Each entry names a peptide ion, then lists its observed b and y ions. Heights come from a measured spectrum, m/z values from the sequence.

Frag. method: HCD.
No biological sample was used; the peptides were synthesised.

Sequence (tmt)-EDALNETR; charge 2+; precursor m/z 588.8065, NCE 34
(175.119 0.270) "y1"
(276.167 1.000) "y2"
(359.213 0.110) "b1"
(405.209 0.020) "y3"
(474.240 0.390) "b2"
(519.252 0.030) "y4"
(545.277 0.180) "b3"
(632.336 0.030) "y5"
(658.361 0.200) "b4"
(703.373 0.320) "y6"
(772.404 0.180) "b5"
(818.400 0.080) "y7"
(901.446 0.430) "b6"
(1002.494 0.080) "b7"

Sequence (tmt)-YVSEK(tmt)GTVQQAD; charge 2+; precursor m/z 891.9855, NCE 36
(134.045 0.070) "y1"
(205.082 0.070) "y2"
(333.140 0.040) "y3"
(393.234 0.580) "b1"
(461.199 0.030) "y4"
(492.302 0.290) "b2"
(561.832 0.130) "b6²⁺"
(579.334 0.110) "b3"
(612.355 0.710) "b7²⁺"
(661.890 0.540) "b8²⁺"
(708.377 0.180) "b4"
(725.919 1.000) "b9²⁺"
(789.948 0.900) "b10²⁺"
(825.467 0.280) "b11²⁺"
(1065.635 0.070) "b5"
(1075.594 0.110) "y8"
(1122.656 0.060) "b6"
(1204.637 0.030) "y9"
(1223.704 0.090) "b7"
(1291.669 0.120) "y10"
(1322.772 0.080) "b8"
(1390.738 0.090) "y11"
(1450.831 0.040) "b9"

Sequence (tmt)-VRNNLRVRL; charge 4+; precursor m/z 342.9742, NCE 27
(132.102 0.020) "y1"
(243.174 0.080) "b2²⁺"
(272.190 0.050) "y4²⁺"
(288.203 0.060) "y2"
(300.195 0.130) "b3²⁺"
(328.208 1.000) "b6³⁺"
(347.553 0.030) "y8³⁺"
(357.216 0.590) "b4²⁺"
(361.231 0.040) "b7³⁺"
(385.753 0.120) "y6²⁺"
(387.271 0.220) "y3"
(413.265 0.110) "b8³⁺"
(413.758 0.140) "b5²⁺"
(442.775 0.190) "y7²⁺"
(485.340 0.010) "b2"
(541.343 0.020) "b7²⁺"
(599.383 0.010) "b3"

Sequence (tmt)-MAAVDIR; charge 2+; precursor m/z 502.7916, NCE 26
(175.119 0.050) "y1"
(288.203 0.990) "y2"
(361.211 0.030) "b1"
(432.248 0.020) "b2"
(502.298 0.240) "y4"
(503.285 1.000) "b3"
(602.353 0.030) "b4"
(644.373 0.010) "y6"
(717.380 0.940) "b5"
(830.464 0.020) "b6"

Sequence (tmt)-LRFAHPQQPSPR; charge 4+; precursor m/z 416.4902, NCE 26
(175.119 0.020) "y1"
(228.632 0.070) "y4²⁺"
(250.181 0.010) "b2²⁺"
(272.172 0.050) "y2"
(285.511 0.010) "b5³⁺"
(359.204 0.030) "y3"
(360.549 0.160) "b7³⁺"
(403.235 0.120) "b8³⁺"
(405.217 0.290) "y7²⁺"
(427.764 1.000) "b5²⁺"
(456.257 0.530) "y4"
(476.290 0.040) "b6²⁺"
(540.319 0.270) "b7²⁺"
(584.315 0.190) "y5"
(604.349 0.060) "b8²⁺"
(712.374 0.040) "y6"
(717.461 0.030) "b4"
(854.520 0.020) "b5"

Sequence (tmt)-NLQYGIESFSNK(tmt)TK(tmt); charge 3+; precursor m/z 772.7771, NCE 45
(344.213 1.000) "b1"
(376.276 0.370) "y1"
(417.794 0.020) "y3²⁺"
(457.297 0.500) "b2"
(474.816 0.020) "y4²⁺"
(477.323 0.230) "y2"
(518.332 0.050) "y5²⁺"
(585.356 0.640) "b3"
(635.382 0.040) "y7²⁺"
(699.903 0.020) "y8²⁺"
(748.419 0.180) "b4"
(805.441 0.370) "b5"
(834.581 0.050) "y3"
(866.488 0.010) "y11²⁺"
(918.525 0.110) "b6"
(948.624 0.040) "y4"
(1035.656 0.070) "y5"
(1047.567 0.100) "b7"
(1134.599 0.030) "b8"
(1182.725 0.020) "y6"
(1269.757 0.040) "y7"
(1281.668 0.010) "b9"
(1398.799 0.030) "y8"
(1482.743 0.010) "b11"
(1568.905 0.020) "y10"

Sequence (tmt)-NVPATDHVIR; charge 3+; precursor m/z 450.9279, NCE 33
(175.119 0.160) "y1"
(262.669 0.360) "y4²⁺"
(288.203 0.170) "y2"
(320.182 0.080) "y5²⁺"
(344.213 0.350) "b1"
(370.706 0.070) "y6²⁺"
(387.271 0.320) "y3"
(406.225 0.010) "y7²⁺"
(443.282 1.000) "b2"
(454.751 0.070) "y8²⁺"
(482.756 0.070) "b7²⁺"
(524.330 0.310) "y4"
(532.290 0.010) "b8²⁺"
(540.334 0.020) "b3"
(611.371 0.150) "b4"
(639.357 0.120) "y5"
(712.419 0.020) "b5"
(740.405 0.110) "y6"
(811.442 0.060) "y7"
(827.446 0.100) "b6"
(908.495 0.040) "y8"